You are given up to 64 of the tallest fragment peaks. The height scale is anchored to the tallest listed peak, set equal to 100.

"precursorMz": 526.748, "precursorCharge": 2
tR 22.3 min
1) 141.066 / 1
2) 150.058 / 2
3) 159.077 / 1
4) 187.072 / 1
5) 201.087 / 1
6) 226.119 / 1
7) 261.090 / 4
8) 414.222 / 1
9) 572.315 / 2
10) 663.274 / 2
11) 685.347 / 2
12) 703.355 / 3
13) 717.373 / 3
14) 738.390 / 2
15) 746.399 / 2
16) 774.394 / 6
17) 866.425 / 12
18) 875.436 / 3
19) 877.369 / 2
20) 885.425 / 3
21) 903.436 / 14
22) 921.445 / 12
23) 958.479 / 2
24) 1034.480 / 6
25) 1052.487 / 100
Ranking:
#1 GETRKMAEM	0.99
Molecular formula: C41H73N13O15S2
Calculated monoisotopic mass: 1051.4791 Da
Share of listed intensity explained: 83%
Bonds covered: 5 of 8
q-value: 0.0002
Species: Homo sapiens
Peak identities: 150.058 = y1 +M, 866.425 = y7, 187.072 = b2 +GE, 572.315 = b5 +TRK, 703.355 = b6 +M, 774.394 = b7 +A, 903.436 = b8 +E, 261.090 = y2-H2O, 685.347 = b6-H2O, 885.425 = b8-H2O, 159.077 = a2, 746.399 = a7, 875.436 = a8, 1052.487 = p

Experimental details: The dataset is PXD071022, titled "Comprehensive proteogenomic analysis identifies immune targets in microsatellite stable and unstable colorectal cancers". The sample derives from Homo sapiens. Conditions of this sample: material: primary tumor tissue (large intestine); clinical group: colorectal adenocarcinoma; extract: HLA class I peptides (W6/32 immunoprecipitation). The peptides were not produced by a protease digestion step. Instrument = Orbitrap Ascend.